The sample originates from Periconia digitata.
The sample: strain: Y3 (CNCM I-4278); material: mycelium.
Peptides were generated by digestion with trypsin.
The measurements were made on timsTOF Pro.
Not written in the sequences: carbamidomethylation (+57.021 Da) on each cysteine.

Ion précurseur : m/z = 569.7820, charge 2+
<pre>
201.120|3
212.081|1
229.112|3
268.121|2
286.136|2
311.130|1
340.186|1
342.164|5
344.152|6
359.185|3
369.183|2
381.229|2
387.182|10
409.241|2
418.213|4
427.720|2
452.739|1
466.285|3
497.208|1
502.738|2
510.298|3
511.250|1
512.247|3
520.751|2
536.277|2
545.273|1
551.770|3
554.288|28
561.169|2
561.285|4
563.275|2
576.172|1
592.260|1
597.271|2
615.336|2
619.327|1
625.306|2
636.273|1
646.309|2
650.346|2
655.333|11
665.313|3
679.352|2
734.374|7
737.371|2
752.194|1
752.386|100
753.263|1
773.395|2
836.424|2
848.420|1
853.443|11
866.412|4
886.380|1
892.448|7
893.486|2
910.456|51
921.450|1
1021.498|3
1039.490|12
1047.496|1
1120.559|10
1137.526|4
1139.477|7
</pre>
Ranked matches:
1) VEGTPTPITSH (high)
Formula: C49H79N13O18
Precursor mass error: -15.1 ppm
Backbone bonds with an ion: 7 of 10
Protein match: Mannose-1-phosphate guanyltransferase (PDIGIT_LOCUS3410, A0A9W4U8L5)
Position in protein: 455-465
Neutral mass: 1137.549 Da
Residues whose order the peaks leave open: P7-I8, T9-H11
Matched peaks: 752.386 -> y(7), 910.456 -> y(9), 554.288 -> y(5), 1039.490 -> y(10), 655.333 -> y(6), 387.182 -> b(4), 734.374 -> y(7)-H2O, 892.448 -> y(9)-H2O, 344.152 -> y(3), 418.213 -> y(8)-H2O 2+, 359.185 -> a(4), 229.112 -> b(2), 201.120 -> a(2), 536.277 -> y(5)-H2O, 409.241 -> internal PTPI, 286.136 -> b(3), 511.250 -> y(10)-H2O 2+